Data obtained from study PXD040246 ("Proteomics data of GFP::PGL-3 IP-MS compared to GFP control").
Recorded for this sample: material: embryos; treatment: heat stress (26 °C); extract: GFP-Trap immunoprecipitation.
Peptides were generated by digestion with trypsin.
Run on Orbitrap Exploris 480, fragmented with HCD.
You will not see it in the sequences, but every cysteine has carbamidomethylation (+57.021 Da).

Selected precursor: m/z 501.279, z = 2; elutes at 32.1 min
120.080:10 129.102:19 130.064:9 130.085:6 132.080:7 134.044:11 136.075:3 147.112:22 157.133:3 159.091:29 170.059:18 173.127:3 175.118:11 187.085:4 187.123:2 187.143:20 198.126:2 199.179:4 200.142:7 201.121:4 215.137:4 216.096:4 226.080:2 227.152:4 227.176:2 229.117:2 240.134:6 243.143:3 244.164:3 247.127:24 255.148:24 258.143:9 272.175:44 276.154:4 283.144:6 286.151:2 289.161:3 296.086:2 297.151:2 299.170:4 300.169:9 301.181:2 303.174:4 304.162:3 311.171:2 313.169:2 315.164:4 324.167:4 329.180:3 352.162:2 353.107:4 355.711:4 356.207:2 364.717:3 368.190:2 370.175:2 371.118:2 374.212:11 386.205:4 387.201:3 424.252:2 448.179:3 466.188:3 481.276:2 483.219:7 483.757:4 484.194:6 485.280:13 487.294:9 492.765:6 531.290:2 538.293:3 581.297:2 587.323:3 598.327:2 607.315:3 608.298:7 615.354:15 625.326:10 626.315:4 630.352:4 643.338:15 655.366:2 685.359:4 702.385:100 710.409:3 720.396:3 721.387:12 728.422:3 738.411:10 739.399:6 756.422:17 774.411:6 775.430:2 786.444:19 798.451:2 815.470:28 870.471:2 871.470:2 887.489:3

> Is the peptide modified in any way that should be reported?
Nope.

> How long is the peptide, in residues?
8 residues long.

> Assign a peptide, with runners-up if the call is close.
#1 WLSQIAQR, near certain

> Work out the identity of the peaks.
159.09 -> W immonium | 175.12 -> y1+ | 272.18 -> a2+ | 286.15 -> y2-NH3+ | 300.17 -> b2+ | 303.17 -> y2+ | 311.17 -> int(LSQ-H2O) | 329.18 -> int(LSQ) | 374.21 -> y3+ | 387.20 -> b3+ | 487.29 -> y4+ | 492.77 -> p-NH3++ | 598.33 -> y5-NH3+ | 615.35 -> y5+ | 685.36 -> y6-NH3+ | 702.39 -> y6+ | 798.45 -> y7-NH3+ | 815.47 -> y7+

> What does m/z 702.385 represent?
m/z 702.385 is identified as y6+, representing the last 6 residues (SQIAQR), charge 1+.

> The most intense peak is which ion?
m/z 702.385, ion y6+, the last 6 residues (SQIAQR), charge 1+.

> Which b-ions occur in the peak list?
b2 and b3.

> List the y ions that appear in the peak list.
y1, y2, y3, y4, y5, y6 and y7.